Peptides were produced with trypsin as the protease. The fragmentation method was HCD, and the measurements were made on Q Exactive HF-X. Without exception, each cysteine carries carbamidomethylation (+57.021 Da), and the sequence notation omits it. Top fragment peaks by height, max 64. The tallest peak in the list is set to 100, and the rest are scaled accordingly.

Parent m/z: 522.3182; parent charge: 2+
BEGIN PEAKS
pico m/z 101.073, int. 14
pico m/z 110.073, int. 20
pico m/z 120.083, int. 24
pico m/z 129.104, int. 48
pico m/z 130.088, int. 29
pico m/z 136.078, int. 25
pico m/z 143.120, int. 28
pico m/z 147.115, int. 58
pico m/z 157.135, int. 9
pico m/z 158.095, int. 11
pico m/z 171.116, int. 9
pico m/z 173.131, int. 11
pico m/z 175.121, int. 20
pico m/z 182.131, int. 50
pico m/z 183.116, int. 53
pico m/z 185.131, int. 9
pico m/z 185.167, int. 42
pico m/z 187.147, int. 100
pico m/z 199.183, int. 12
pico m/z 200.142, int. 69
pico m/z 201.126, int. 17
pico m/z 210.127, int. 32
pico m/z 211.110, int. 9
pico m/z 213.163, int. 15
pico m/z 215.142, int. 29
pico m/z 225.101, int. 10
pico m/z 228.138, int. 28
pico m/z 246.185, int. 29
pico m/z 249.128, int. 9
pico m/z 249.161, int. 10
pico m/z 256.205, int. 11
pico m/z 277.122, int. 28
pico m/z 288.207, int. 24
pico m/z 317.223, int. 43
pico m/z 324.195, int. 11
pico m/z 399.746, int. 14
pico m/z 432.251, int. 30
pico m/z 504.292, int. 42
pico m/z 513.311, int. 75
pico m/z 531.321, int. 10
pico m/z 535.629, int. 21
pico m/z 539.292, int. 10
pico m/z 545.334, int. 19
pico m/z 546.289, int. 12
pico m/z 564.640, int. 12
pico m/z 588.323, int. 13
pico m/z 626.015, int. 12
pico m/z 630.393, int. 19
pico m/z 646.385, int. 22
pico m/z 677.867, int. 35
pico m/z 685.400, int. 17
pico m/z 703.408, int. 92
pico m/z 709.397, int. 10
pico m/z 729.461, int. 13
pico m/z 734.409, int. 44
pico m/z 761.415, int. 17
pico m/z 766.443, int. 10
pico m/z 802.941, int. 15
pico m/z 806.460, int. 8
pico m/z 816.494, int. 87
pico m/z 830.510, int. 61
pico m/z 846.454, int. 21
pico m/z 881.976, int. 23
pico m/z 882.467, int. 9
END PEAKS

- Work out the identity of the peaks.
  y1 at 147.115, y3 at 317.223, y4 at 432.251, y5 at 545.334, y6 at 646.385, y7 at 703.408, y8 at 816.494, b2 at 228.138, y1-H2O at 129.104, y1-NH3 at 130.088, y7-H2O at 685.400, y8-H2O++ at 399.746, b2-H2O at 210.127, b2-NH3 at 211.110, b3-NH3 at 324.195, b7-H2O at 709.397, a1 at 101.073, a2 at 200.142, precursor-H2O++ at 513.311

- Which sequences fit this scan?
  QVLGTIDGLK
Assignment confidence: firm, 99%